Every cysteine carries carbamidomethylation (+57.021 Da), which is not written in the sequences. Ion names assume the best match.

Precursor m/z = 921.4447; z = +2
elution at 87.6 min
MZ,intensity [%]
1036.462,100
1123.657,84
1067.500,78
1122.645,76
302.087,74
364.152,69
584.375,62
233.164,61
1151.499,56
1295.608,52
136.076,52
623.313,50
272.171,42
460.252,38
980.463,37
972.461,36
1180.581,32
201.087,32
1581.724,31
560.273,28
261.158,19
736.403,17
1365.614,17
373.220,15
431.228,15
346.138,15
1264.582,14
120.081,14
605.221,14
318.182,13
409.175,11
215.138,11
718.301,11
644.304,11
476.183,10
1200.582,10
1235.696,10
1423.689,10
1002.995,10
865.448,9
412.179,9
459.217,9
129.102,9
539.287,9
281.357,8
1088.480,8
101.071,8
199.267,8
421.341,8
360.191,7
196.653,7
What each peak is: y2 +PR 272.171, y3 +T 373.220, y4 +S 460.252, y5 +Y 623.313, y6 +I 736.403, y7 +E 865.448, y8 +D 980.463, y9 +S 1067.500, y10 +L 1180.581, y11 +D 1295.608, y12 +Q 1423.689, y14 +GT 1581.724, b2 +IF 261.158, b3 +G 318.182, b6-18 644.304, b10-18 1088.480, b12-17 1365.614, a2 233.164, imm(Q) 101.071, imm(F) 120.081, imm(Y) 136.076
Top hit: IFGTQDLSDEIYSTPR
Conf.: very high
Not ruled out: none
Bond coverage: 13 of 15
Protein: Dipeptidase (BSQ49_04725, A0A3S6QNJ3)
Observed mass: 1840.875 Da
Order not fixed by the main ion series: I1-F2, P15-R16
Likely interfering peptide: GDM(+15.99)GVEIPVENVPLVQK, charge 2, m/z 920.48; its peaks: b5 476.183, y5 584.375, b6 605.221, y10 1122.645

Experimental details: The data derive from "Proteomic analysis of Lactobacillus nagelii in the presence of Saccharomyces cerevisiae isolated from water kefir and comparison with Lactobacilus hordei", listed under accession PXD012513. Sample details: organism: Liquorilactobacillus hordei; strain: TMW 1.1822; material: whole culture cells; treatment: none (single culture); time: 10 hour; medium: water kefir medium. Cleavage enzyme: trypsin. Instrument: Q Exactive HF; fragmentation: HCD.